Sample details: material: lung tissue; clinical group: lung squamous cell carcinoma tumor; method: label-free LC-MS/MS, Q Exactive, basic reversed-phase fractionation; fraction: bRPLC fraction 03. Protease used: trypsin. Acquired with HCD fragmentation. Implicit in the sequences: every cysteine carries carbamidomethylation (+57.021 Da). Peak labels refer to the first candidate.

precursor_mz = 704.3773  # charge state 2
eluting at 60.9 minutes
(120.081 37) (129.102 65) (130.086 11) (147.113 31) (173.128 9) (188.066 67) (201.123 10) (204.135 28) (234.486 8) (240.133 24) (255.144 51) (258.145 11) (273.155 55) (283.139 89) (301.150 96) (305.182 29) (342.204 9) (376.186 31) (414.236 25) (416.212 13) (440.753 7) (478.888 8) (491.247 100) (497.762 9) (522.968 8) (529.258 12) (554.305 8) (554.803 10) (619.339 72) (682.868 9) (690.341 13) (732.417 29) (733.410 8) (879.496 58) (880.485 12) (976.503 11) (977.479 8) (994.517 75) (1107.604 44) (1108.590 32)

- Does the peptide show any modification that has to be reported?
  Yes. Modification entry: carbamylation on the N-terminus.

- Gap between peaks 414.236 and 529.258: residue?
  Gap 115.022: aspartate (D), residue mass 115.027.

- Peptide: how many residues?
  The peptide is 13 residues long.

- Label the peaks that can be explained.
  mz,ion
147.113,y1
204.135,y2
305.182,y3
491.247,y5
619.339,y6
732.417,y7
879.496,y8
994.517,y9
497.762,y9++
1107.604,y10
554.305,y10++
188.066,b2
301.150,b3
414.236,b4
529.258,b5
129.102,y1-H2O
130.086,y1-NH3
416.212,y4-H2O
976.503,y9-H2O
977.479,y9-NH3
283.139,b3-H2O
273.155,a3
173.128,int SL-CO
201.123,int SL
342.204,int LLD
376.186,int LDF
120.081,imm(F)
554.803,y10++ iso1

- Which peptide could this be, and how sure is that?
  #1 [Carbamyl]-GSLLDFLKGETGK	almost certain, 99%

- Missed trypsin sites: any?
  Yes, 1; the enzyme did not cut after K8.